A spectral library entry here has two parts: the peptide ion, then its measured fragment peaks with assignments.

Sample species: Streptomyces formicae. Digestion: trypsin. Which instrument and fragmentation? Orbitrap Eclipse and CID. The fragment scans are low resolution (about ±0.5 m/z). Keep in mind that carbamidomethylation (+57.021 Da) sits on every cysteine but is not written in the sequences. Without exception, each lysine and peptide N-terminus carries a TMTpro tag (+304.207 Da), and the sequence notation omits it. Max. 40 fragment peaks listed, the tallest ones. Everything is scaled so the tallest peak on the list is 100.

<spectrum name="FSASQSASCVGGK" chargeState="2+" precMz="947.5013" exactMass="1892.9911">
<mass_to_charge>452.3 508.3 539.3 565.4 610.4 664.5 697.5 807.4 824.5 825.4 911.6 912.5 929.5 930.1 938.5 965.6 982.6 983.5 1069.6 1070.5 1197.7 1230.6 1238.6 1284.7 1329.6 1330.6 1355.8 1386.6 1442.8 1443.7 1589.8 1664.9 1732.9 1733.9 1734.9 1735.8 1736.9 1737.9 1738.9 1739.9</mass_to_charge>
<int>38 18 14 89 24 22 20 19 27 38 73 30 30 15 20 16 22 41 54 43 23 45 15 48 81 15 24 24 74 42 15 31 35 56 22 24 71 67 100 60</int>
<annotation>"b1" "y2" "b2" "y3" "b3" "y4" "b4" "b5-H2O or y5-NH3" "y5" "b5" "y6" "b6" "" "" "precursor-H2O^2" "b7-H2O or y7-NH3" "y7" "b7" "y8" "" "y9" "b9" "" "y10" "b10" "b10 13C" "y11" "b11" "y12" "" "" "" "" "" "" "" "" "" "" ""</annotation>
</spectrum>
Reliability: 0.99